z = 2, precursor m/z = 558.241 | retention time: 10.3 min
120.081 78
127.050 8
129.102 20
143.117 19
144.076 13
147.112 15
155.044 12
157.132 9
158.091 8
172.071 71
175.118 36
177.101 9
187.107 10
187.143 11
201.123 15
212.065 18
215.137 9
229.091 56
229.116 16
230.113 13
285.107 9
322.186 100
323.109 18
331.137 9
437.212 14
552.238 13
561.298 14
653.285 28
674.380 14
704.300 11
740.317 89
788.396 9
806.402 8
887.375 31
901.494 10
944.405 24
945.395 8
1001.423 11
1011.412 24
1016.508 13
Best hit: NGGFSTDDFR
Posterior probability: 0.99
Competing matches: none in contention
Modifications: none; Molecular formula: C47H66N14O18; Theoretical neutral mass: 1114.4680 Da; Intensity explained: 63%; Residues the ladder does not order: none
Annotation: 322.186 [y(2)], 740.317 [y(6)], 120.081 [F immonium], 172.071 [b(2)], 229.091 [b(3)], 175.118 [y(1)], 653.285 [y(5)], 944.405 [y(8)], 212.065 [b(3)-NH3], 437.212 [y(3)], 144.076 [a(2)], 552.238 [y(4)], 155.044 [b(2)-NH3], 1001.423 [y(9)], 158.091 [y(1)-NH3]

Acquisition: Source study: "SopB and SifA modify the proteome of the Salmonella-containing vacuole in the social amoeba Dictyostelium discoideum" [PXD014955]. Organisms in this study: Dictyostelium discoideum and Salmonella enterica subsp. enterica serovar Typhimurium str. 14028S. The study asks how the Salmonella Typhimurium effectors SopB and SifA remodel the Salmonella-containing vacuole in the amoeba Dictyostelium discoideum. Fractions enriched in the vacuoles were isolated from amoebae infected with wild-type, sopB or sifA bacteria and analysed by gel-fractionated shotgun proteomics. Recorded for this sample: fraction: gel slice 4. Proteolysis: trypsin. Recorded with HCD fragmentation (instrument: Q Exactive).